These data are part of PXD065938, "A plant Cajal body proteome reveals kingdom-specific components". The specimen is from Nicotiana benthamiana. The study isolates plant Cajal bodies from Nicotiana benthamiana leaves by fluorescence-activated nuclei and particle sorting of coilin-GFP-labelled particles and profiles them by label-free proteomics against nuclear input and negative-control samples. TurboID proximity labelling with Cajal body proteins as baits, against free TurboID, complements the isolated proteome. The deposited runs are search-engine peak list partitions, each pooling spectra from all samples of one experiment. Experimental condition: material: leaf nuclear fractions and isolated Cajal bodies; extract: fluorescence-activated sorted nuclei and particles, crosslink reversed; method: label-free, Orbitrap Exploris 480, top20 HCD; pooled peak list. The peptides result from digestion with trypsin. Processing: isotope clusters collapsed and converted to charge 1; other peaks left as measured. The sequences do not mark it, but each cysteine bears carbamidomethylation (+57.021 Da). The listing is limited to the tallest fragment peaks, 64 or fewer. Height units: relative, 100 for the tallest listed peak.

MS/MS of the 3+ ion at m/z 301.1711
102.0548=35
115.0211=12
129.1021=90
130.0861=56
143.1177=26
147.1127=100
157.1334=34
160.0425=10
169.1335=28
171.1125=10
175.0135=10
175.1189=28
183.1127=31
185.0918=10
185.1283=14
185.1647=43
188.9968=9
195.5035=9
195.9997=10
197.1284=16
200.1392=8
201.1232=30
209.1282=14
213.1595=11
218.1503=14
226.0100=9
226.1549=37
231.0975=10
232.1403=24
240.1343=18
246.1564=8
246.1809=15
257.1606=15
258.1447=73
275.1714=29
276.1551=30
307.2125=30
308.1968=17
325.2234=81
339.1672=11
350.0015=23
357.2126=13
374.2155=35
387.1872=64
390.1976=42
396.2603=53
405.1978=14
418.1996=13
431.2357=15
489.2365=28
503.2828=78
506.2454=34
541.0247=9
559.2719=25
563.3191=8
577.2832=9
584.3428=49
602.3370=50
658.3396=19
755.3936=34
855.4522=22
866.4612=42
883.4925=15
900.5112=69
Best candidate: KPVATEEK
Probability correct: 0.99
Lower-ranked matches: none close
PTMs: none
Molecular formula: C39H68N10O14
Calculated monoisotopic mass: 900.4916 Da
Mass error: -0.2 ppm
Intensity explained: 45%
Backbone bonds with an ion: 6 of 7
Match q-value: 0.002
Precursor neutral mass: 900.491 Da
Ion assignments: E immonium at 102.0548, y1-H2O at 129.1021, y1-NH3 at 130.0861, y1 at 147.1127, b2-NH3 at 209.1282, b2 at 226.1549, y2-H2O at 258.1447, y2 at 276.1551, b3-H2O at 307.2125, b3-NH3 at 308.1968, b3 at 325.2234, y3-H2O at 387.1872, b4 at 396.2603, y3 at 405.1978, y4 at 506.2454, y5-H2O at 559.2719, y5 at 577.2832, y6-H2O at 658.3396, b7 at 755.3936